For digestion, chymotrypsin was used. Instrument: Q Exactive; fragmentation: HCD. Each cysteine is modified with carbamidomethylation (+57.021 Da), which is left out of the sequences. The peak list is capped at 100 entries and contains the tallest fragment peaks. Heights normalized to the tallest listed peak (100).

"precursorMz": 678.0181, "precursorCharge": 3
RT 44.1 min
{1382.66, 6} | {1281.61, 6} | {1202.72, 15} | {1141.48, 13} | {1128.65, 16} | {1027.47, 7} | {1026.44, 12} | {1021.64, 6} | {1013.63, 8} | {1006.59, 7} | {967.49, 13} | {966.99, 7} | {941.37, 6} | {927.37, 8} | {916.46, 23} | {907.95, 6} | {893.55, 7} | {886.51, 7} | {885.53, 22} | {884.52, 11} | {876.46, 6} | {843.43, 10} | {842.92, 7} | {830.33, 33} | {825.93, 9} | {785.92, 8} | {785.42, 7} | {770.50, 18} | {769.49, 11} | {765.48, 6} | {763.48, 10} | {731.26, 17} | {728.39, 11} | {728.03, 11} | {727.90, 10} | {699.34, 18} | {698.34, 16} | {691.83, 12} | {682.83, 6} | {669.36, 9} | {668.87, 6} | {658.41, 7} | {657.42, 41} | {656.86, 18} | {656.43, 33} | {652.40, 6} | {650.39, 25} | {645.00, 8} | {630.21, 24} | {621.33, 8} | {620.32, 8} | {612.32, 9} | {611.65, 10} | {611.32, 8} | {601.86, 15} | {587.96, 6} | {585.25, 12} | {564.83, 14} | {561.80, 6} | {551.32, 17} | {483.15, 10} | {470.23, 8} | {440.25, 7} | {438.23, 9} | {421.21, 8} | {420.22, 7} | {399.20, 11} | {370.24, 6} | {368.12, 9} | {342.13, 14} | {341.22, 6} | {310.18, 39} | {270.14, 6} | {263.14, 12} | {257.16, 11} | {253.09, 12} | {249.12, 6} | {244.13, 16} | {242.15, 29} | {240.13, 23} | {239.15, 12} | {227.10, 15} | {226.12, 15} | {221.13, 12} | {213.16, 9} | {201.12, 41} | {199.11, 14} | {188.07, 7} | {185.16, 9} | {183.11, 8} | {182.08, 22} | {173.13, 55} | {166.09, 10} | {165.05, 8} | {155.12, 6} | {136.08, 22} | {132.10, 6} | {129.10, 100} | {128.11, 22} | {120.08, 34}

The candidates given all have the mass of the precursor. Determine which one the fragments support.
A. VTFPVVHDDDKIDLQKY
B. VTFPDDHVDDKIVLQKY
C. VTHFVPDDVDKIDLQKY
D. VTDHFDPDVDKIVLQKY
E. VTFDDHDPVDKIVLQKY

The answer is E. Counting the matched b and y ions gives 8 for A, 15 for B, 7 for C, 15 for D and 20 for E.

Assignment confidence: 99%
Annotated peaks: {"120.08": "immonium F", "136.08": "immonium Y", "173.13": "a2", "182.08": "y1", "183.11": "b2-H2O", "201.12": "b2", "310.18": "y2", "341.22": "internal VLQ", "368.12": "internal DDH", "370.24": "internal LQK", "420.22": "y3-H2O", "421.21": "y3-NH3", "438.23": "y3", "440.25": "internal PVDK", "483.15": "internal DDHD", "551.32": "y4", "601.86": "y10^2", "611.32": "y15^3", "611.65": "y15^3 M+1", "645.00": "y16^3", "650.39": "y5", "652.40": "internal PVDKIV", "682.83": "b12-H2O^2", "691.83": "b12^2", "727.90": "y12^2", "728.39": "y12^2 M+1", "763.48": "y6", "785.42": "y13^2", "785.92": "y13^2 M+1", "830.33": "b7", "842.92": "y14^2", "843.43": "y14^2 M+1", "907.95": "y15-NH3^2", "916.46": "y15^2", "966.99": "y16^2", "967.49": "y16^2 M+1", "1006.59": "y8", "1026.44": "b9", "1141.48": "b10", "1202.72": "y10", "1382.66": "b12"}